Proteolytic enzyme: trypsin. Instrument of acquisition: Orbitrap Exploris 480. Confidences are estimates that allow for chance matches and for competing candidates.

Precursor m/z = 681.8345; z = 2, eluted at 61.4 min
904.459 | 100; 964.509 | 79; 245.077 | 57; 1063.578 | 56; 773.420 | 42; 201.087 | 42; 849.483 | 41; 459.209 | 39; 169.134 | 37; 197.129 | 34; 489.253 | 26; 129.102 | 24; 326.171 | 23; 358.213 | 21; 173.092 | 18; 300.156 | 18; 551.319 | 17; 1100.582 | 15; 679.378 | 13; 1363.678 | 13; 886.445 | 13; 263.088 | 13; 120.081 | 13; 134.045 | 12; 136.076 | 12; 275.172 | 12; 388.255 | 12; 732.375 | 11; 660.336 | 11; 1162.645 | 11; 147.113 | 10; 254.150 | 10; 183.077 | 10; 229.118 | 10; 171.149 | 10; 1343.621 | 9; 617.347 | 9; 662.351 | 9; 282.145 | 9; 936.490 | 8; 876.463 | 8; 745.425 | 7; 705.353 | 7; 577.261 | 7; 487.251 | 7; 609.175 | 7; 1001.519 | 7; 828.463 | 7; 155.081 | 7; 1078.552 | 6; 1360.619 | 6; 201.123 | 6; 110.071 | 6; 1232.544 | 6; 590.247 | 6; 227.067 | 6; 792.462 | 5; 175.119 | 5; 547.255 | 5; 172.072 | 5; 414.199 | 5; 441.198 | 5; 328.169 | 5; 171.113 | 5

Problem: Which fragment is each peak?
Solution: F immonium = 120.081, y1 = 134.045, b2-H2O = 155.081, b2 = 173.092, y2-H2O = 245.077, y2 = 263.088, PVE internal = 326.171, MPV internal = 328.169, PFL internal = 358.213, y4-H2O = 441.198, y4 = 459.209, PFLM internal = 489.253, y5 = 590.247, b6 = 660.336, a7 = 745.425, b7 = 773.420, a8 = 876.463, b8-H2O = 886.445, b8 = 904.459, b9 = 1001.519, b10 = 1100.582

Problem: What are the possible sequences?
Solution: ATDKPFLMPVED (99%)

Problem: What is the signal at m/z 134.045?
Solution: The peak at m/z 134.045 is the ion y1, which here means the last residue (D), charge 1+.